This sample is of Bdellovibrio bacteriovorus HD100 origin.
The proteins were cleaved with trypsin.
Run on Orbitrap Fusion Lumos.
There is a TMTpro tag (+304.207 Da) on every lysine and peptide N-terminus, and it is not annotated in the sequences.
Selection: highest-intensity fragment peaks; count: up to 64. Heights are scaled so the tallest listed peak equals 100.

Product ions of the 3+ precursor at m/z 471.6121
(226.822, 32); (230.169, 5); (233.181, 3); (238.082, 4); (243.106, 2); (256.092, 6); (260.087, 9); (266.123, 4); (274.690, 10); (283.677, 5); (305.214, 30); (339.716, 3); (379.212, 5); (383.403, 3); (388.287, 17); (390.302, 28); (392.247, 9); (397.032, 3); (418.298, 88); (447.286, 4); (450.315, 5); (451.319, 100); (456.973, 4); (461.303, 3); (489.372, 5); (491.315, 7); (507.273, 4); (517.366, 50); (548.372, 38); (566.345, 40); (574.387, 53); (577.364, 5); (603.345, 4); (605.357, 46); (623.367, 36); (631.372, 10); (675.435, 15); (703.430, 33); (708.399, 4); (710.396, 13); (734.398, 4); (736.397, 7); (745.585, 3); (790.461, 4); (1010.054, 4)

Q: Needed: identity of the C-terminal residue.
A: Lysine, i.e. K.

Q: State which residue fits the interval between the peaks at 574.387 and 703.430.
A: The gap amounts to 129.043; the matching residue is glutamate (E) at residue mass 129.043.

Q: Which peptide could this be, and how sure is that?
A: IVGESGDK, 0.99

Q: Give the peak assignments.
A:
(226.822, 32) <?>; (230.169, 5) <?>; (233.181, 3) <?>; (238.082, 4) <?>; (243.106, 2) <?>; (256.092, 6) <?>; (260.087, 9) <internal-SGD>; (266.123, 4) <?>; (274.690, 10) <?>; (283.677, 5) <y2++>; (305.214, 30) <cleaved tag>; (339.716, 3) <?>; (379.212, 5) <?>; (383.403, 3) <?>; (388.287, 17) <?>; (390.302, 28) <a1+>; (392.247, 9) <?>; (397.032, 3) <?>; (418.298, 88) <b1+>; (447.286, 4) <?>; (450.315, 5) <?>; (451.319, 100) <y1+>; (456.973, 4) <?>; (461.303, 3) <?>; (489.372, 5) <a2+>; (491.315, 7) <?>; (507.273, 4) <?>; (517.366, 50) <b2+>; (548.372, 38) <?>; (566.345, 40) <y2+>; (574.387, 53) <b3+>; (577.364, 5) <?>; (603.345, 4) <?>; (605.357, 46) <y3-H2O+>; (623.367, 36) <y3+>; (631.372, 10) <?>; (675.435, 15) <a4+>; (703.430, 33) <b4+>; (708.399, 4) <?>; (710.396, 13) <y4+>; (734.398, 4) <?>; (736.397, 7) <?>; (745.585, 3) <?>; (790.461, 4) <b5+>; (1010.054, 4) <?>

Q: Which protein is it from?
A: Signal peptidase I (lepB, Q6MPK1), residues 105 to 112.

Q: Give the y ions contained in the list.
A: y1, y2, y3 and y4.

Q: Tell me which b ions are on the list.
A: b1, b2, b3, b4 and b5.

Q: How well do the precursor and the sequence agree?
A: That is an error of -1.6 ppm, since the calculated m/z is 471.6129.